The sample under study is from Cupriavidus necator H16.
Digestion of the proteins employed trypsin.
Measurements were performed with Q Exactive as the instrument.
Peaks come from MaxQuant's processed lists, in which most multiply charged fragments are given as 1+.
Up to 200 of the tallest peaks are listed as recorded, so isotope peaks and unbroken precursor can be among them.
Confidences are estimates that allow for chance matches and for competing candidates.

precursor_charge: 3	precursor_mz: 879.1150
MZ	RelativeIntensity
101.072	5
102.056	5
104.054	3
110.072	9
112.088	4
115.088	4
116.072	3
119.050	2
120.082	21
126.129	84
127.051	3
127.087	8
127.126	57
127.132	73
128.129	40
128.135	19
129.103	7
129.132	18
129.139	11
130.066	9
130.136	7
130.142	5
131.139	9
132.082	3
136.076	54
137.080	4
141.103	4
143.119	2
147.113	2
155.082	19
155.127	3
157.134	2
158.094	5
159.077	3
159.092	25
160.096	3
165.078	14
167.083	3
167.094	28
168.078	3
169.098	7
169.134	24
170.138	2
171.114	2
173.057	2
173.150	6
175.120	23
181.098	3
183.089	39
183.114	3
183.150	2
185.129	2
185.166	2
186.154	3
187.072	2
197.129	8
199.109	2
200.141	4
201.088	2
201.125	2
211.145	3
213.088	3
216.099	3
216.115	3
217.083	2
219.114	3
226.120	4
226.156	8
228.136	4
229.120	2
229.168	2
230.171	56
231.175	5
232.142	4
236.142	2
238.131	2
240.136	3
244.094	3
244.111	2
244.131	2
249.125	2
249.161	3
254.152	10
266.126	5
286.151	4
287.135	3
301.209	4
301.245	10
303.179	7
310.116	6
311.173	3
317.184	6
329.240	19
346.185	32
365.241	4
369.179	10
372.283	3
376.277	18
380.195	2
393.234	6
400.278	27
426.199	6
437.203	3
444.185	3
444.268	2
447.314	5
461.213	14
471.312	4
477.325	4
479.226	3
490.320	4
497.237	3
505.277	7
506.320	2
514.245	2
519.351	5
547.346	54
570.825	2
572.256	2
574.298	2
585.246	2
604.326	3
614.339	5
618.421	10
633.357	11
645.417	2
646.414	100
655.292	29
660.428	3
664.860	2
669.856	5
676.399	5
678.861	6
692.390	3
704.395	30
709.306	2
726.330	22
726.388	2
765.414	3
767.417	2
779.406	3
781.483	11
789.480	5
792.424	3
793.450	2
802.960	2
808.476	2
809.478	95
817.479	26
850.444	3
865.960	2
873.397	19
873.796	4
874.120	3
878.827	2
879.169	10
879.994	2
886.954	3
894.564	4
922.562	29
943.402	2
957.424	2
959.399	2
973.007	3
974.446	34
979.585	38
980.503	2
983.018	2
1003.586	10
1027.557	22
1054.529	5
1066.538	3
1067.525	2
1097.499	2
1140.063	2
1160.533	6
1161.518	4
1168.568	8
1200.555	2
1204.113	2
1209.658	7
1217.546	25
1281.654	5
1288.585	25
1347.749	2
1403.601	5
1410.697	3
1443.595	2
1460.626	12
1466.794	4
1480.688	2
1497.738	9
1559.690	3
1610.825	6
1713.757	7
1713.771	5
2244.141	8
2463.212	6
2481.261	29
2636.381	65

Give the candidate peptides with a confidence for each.
(tmt)-VAFVYIGPVGDAGWTFAH(cam)DNGR
Assignment confidence: highly likely

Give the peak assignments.
| m/z | ion |
|---|---|
| 175.120 | y1 |
| 232.142 | y2 |
| 346.185 | y3 |
| 461.213 | y4 |
| 655.292 | y5 |
| 726.330 | y6 |
| 873.397 | y7 |
| 437.203 | y7 2+ |
| 974.446 | y8 |
| 1160.533 | y9 |
| 1217.546 | y10 |
| 1288.585 | y11 |
| 1403.601 | y12 |
| 1460.626 | y13 |
| 1559.690 | y14 |
| 1713.771 | y16 |
| 329.240 | b1 |
| 400.278 | b2 |
| 547.346 | b3 |
| 646.414 | b4 |
| 809.478 | b5 |
| 922.562 | b6 |
| 979.585 | b7 |
| 1347.749 | b11 |
| 158.094 | y1-NH3 |
| 444.185 | y4-NH3 |
| 709.306 | y6-NH3 |
| 957.424 | y8-NH3 |
| 572.256 | y9-NH3 2+ |
| 1443.595 | y13-NH3 |
| 301.245 | a1 |
| 372.283 | a2 |
| 519.351 | a3 |
| 618.421 | a4 |
| 781.483 | a5 |
| 894.564 | a6 |
| 127.087 | GP-CO internal |
| 143.119 | IG-CO internal |
| 155.082 | GP internal |
| 159.077 | DA-CO internal |
| 169.134 | PV-CO internal |
| 171.114 | IG internal |
| 173.057 | GD internal |
| 187.072 | DA internal |
| 197.129 | PV internal |
| 216.115 | GW-CO internal |
| 219.114 | AF internal |
| 238.131 | AH(cam)-CO internal |
| 244.094 | GDA internal |
| 244.111 | GW internal |
| 249.125 | TF internal |
| 254.152 | GPV internal |
| 266.126 | AH(cam) internal |
| 310.116 | H(cam)D internal |
| 311.173 | GPVG internal |
| 369.179 | PVGD internal |
| 497.237 | PVGDAG internal |
| 514.245 | TFAH(cam) internal |
| 110.072 | imm H |
| 112.088 | imm R-NH3 |
| 120.082 | imm F |
| 136.076 | imm Y |
| 159.092 | imm W |
| 230.171 | whole tag |
| 126.129 | tag reporter |
| 127.126 | tag reporter |
| 127.132 | tag reporter |
| 128.129 | tag reporter |
| 128.135 | tag reporter |
| 129.132 | tag reporter |
| 129.139 | tag reporter |
| 130.136 | tag reporter |
| 130.142 | tag reporter |
| 131.139 | tag reporter |
| 137.080 | imm Y isotope |
| 160.096 | imm W isotope |
| 170.138 | PV-CO internal isotope |
| 231.175 | whole tag isotope |